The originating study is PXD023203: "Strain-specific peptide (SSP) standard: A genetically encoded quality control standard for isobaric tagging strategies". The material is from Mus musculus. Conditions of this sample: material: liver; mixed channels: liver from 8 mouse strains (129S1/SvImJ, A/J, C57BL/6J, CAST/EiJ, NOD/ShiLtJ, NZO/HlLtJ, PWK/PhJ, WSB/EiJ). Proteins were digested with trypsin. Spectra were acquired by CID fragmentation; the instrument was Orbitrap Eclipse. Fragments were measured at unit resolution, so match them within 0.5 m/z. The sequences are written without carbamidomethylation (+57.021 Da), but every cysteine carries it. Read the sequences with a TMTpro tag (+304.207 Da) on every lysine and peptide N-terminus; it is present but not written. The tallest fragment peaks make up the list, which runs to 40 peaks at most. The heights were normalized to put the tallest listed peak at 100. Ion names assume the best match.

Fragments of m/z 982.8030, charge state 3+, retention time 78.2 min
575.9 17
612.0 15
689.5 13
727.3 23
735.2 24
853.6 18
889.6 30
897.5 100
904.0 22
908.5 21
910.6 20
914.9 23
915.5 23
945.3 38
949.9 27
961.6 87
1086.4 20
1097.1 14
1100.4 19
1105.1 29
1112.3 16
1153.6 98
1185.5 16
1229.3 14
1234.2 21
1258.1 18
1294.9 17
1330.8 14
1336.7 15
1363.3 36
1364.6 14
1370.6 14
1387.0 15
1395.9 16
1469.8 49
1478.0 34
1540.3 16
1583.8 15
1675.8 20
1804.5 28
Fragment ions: y(7) (908.5), y(12) (1469.8), y(12)^2 (735.2), y(13) (1583.8), y(15)^2 (897.5), b(4) (689.5), b(8) (1153.6), b(11) (1478.0), b(13) (1675.8), b(22)^2 (1387.0), y(8)-H2O (961.6)
Plausible peptides:
- AAEIGYEDPINPTYEATNAM[Oxidation]YHR [highly likely]
Calculated mass: 2945.3826 Da
Precursor error: +1.5 ppm
Backbone bonds with an ion: 7 of 22
Protein match: Proline dehydrogenase 1, mitochondrial (Prodh, Q9WU79)